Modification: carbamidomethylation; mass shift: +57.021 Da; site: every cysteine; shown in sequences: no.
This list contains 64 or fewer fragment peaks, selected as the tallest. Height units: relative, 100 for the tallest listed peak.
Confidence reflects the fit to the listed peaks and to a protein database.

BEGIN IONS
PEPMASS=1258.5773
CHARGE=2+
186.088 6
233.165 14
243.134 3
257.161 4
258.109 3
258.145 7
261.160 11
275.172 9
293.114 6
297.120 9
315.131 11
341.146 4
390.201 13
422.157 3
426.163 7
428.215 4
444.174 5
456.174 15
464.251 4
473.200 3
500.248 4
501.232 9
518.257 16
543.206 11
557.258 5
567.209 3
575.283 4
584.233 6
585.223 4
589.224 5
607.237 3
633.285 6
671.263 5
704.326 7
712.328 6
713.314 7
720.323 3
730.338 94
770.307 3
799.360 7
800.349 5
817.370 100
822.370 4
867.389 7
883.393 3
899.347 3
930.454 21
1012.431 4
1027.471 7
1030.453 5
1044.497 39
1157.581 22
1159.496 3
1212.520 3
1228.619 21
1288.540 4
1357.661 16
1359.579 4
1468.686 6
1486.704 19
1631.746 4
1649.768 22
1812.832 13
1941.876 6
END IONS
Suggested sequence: FLEGQEYYEEALNISPDQDQK
Estimated confidence: very strong, 99%
Elemental formula: C111H162N26O41; Precursor mass error: +0.4 ppm; Share of listed intensity explained: 90%; Bond coverage: 16 of 20; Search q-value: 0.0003; Taxon: Saccharomyces cerevisiae; Measured neutral mass: 2515.140 Da; Order taken from the database: F1-L2, G4-Q5, Q18-D19, Q20-K21
Peak labels: 186.088 is int(GQ), 233.165 is a(2), 243.134 is int(LE), 257.161 is y(2)-H2O, 258.109 is int(QE), 258.145 is y(2)-NH3, 261.160 is b(2), 275.172 is y(2), 293.114 is int(EY), 297.120 is int(EGQ-H2O), 315.131 is int(EGQ), 341.146 is int(PDQ), 390.201 is b(3), 422.157 is int(YEE), 428.215 is int(LEGQ), 444.174 is int(EGQE), 456.174 is int(EYY), 500.248 is y(4)-H2O, 501.232 is y(4)-NH3, 518.257 is y(4), 575.283 is b(5), 584.233 is int(QEYY), 585.223 is int(EYYE), 633.285 is y(5), 704.326 is b(6), 712.328 is y(6)-H2O, 713.314 is y(6)-NH3, 730.338 is y(6), 799.360 is y(7)-H2O, 800.349 is y(7)-NH3, 817.370 is y(7), 867.389 is b(7), 930.454 is y(8), 1027.471 is y(9)-NH3, 1030.453 is b(8), 1044.497 is y(9), 1157.581 is y(10), 1159.496 is b(9), 1228.619 is y(11), 1288.540 is b(10), 1357.661 is y(12), 1359.579 is b(11), 1468.686 is y(13)-H2O, 1486.704 is y(13), 1631.746 is y(14)-H2O, 1649.768 is y(14), 1812.832 is y(15), 1941.876 is y(16)

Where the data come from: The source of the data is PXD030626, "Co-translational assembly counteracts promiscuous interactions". Source species: Saccharomyces cerevisiae. Strep-Tactin affinity pull-down eluates reduced (TCEP), alkylated (IAA), S-trap tryptic digestion, OASIS desalting; nano-LC C18 (50 cm) 90 min gradient, data-dependent HCD on Orbitrap Fusion Lumos. Proteolysis: trypsin. Instrument | Orbitrap Fusion Lumos. These are deconvoluted peaks, so an ion of higher charge, the precursor included, can appear at its 1+ m/z.